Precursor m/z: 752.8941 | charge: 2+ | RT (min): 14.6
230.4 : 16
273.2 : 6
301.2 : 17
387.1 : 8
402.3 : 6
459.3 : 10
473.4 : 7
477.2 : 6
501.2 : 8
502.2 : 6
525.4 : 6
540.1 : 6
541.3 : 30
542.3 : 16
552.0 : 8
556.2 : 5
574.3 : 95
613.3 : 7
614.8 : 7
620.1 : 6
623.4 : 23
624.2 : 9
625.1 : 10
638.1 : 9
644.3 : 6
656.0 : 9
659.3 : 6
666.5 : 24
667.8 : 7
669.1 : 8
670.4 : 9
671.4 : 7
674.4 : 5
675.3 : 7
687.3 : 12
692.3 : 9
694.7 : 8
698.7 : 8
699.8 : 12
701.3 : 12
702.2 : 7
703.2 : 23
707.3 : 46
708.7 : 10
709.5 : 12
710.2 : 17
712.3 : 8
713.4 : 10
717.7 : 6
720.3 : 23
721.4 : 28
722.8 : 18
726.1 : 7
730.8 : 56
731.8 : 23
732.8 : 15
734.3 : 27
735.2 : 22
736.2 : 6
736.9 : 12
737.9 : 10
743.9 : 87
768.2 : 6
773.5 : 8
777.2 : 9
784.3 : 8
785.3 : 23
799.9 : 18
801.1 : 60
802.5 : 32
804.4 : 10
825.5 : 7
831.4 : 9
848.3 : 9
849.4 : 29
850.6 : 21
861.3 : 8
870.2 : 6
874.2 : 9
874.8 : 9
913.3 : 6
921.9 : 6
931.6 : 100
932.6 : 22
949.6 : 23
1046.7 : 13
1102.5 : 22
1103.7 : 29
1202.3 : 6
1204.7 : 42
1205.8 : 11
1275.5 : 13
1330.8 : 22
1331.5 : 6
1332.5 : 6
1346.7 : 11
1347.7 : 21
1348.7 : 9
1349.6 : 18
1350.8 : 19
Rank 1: (+229.16)-ATGDETGAK(+42.01)VER
P(correct): 0.99
Theoretical neutral mass: 1503.7732 Da
Error: +0.3 ppm
Explained intensity: 33%
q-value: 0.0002
From protein: Small ribosomal subunit protein eS1 (RPS3A, P61247)
Protein positions: 241-252
Protein's organism: Homo sapiens
Explained peaks: 273.2 = a1; 301.2 = b1; 402.3 = b2; 459.3 = b3; 574.3 = b4; 644.3 = y5; 675.3 = a5; 703.2 = b5; 743.9 = p-18(2+); 802.5 = y7; 804.4 = b6; 931.6 = y8; 1046.7 = y9; 1102.5 = b9; 1103.7 = y10; 1204.7 = y11; 1205.8 = y11 13C; 1330.8 = b11

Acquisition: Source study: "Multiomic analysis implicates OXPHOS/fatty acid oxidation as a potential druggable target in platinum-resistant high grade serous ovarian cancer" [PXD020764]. The sample was prepared from Homo sapiens. Cell lysates digested, acetyl-lysine peptides enriched with an antibody, TMT-10plex labelled with a pooled bridge channel, analysed by LC-MS/MS on an Orbitrap Fusion. The sample: material: cells; health: high grade serous ovarian cancer; extract: acetyl-lysine peptide enrichment (acetylome); multiplexed conditions: cell line pairs (platinum-sensitive and resistant), carboplatin 8 h, 24 h or vehicle, plus bridge channel. Digestion: trypsin. Instrument: Orbitrap Fusion; fragmentation: CID. MS2 resolution: low (0.5 m/z tolerance).